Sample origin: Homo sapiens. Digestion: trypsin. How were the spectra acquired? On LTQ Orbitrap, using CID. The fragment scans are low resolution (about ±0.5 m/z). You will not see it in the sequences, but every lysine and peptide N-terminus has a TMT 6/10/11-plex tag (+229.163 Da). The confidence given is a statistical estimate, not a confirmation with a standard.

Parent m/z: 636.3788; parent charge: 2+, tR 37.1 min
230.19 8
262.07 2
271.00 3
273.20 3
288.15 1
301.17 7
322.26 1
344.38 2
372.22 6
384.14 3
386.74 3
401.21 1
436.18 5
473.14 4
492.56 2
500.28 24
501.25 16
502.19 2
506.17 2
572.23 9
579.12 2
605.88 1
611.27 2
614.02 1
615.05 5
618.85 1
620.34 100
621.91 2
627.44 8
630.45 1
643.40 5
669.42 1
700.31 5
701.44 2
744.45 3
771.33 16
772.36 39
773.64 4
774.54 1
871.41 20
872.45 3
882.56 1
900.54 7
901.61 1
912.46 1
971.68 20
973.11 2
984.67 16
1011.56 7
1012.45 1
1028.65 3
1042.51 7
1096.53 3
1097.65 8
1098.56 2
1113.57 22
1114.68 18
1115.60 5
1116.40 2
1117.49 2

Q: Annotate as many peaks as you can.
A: 288.15 is y2 +LR | 401.21 is y3 +I | 500.28 is y4 +V | 700.31 is y6 +AE | 771.33 is y7 +A | 900.54 is y8 +E | 971.68 is y9 +A | 301.17 is b1 +A | 372.22 is b2 +A | 501.25 is b3 +E | 572.23 is b4 +A | 643.40 is b5 +A | 772.36 is b6 +E | 871.41 is b7 +V | 984.67 is b8 +I | 1097.65 is b9 +L | 384.14 is y3-NH3 | 611.27 is y5-H2O | 273.20 is a1 | 473.14 is a3 | 744.45 is a6 | 627.44 is precursor-H2O^2+ | 502.19 is b3 M+1 | 701.44 is y6 M+1 | 872.45 is b7 M+1 | 901.61 is y8 M+1 | 1098.56 is b9 M+1

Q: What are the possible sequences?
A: AAEAAEVILR (secure)

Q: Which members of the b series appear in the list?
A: b1, b2, b3, b4, b5, b6, b7, b8 and b9.